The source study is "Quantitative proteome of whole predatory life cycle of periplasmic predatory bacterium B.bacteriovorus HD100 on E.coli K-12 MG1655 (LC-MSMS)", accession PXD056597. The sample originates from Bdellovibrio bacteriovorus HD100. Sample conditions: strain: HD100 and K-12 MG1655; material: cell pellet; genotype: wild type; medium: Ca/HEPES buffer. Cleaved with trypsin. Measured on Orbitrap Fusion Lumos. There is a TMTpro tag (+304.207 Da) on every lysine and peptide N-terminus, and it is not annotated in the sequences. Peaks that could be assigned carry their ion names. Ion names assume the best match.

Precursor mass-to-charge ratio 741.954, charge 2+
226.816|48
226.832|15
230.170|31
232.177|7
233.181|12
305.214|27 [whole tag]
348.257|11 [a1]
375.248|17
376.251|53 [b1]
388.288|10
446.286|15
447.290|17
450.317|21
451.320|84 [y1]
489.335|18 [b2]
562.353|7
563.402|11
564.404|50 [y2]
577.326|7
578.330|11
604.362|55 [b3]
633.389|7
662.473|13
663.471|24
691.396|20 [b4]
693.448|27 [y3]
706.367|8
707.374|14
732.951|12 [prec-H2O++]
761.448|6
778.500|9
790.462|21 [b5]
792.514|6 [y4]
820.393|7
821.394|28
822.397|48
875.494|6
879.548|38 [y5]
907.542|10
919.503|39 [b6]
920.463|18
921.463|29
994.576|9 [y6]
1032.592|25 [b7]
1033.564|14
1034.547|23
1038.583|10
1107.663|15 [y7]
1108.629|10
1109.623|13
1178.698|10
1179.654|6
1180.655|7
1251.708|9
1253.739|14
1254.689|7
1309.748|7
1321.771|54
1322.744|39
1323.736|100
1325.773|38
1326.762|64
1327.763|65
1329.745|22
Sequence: ALDSVELK
Conf.: 95%
Formula: C54[13C]14H117N11[15N]4O20; Monoisotopic mass: 1481.8950 Da; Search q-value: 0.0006; Protein match: Type I restriction-modification system, S subunit (hsdS, Q6MH62); Protein positions: 379-386; Organism: Bdellovibrio bacteriovorus; Order not shown by the fragments: none
Another precursor seems to contribute: AAMEDVLK (2+), giving 447.290 (b2), 578.330 (b3), 663.471 (y3), 707.374 (b4), 778.500 (y4), 822.397 (b5), 907.542 (y5), 921.463 (b6), 1034.547 (b7), 1038.583 (y6), 1109.623 (y7)